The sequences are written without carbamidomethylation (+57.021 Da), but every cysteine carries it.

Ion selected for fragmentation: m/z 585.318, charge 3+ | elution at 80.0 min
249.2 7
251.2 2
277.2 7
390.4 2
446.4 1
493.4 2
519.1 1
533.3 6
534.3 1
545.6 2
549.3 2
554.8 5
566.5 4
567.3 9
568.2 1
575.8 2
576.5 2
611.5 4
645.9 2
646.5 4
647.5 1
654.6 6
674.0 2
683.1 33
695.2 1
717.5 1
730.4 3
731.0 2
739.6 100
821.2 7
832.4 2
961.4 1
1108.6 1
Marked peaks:
mz,ion
739.6,y14^2
683.1,y13^2
821.2,y15^2
277.2,b2
249.2,a2
533.3,y5
554.8,b10^2
611.5,b11^2
646.5,y6
730.4,y14-18^2
674.0,y13-18^2
647.5,y6+i
534.3,y5+i
1108.6,b10
Peptide: LYLGMSKEDALSVLSK (confidence 99%)
PTMs: none
Chemical formula: C78H132N18O25S
Share of listed intensity explained: 80%
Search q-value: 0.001
Protein: DNA-directed RNA polymerase subunit alpha (rpoA, O51455)
Taxon: Borreliella burgdorferi
Neutral mass: 1752.932 Da
Residues the ladder does not order: G4-A10, S12-K16

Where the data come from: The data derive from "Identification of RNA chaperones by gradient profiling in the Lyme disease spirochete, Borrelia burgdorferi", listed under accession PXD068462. Source organism: Borreliella burgdorferi. The sample: run type: fraction series; strain: B31-5A4; material: cell lysate; medium: BSK-II medium; extract: glycerol gradient 10-40% fraction; fraction: fraction 5. Proteolysis: trypsin. These are CID spectra acquired on LTQ Orbitrap Velos. MS2 resolution: low (0.5 m/z tolerance).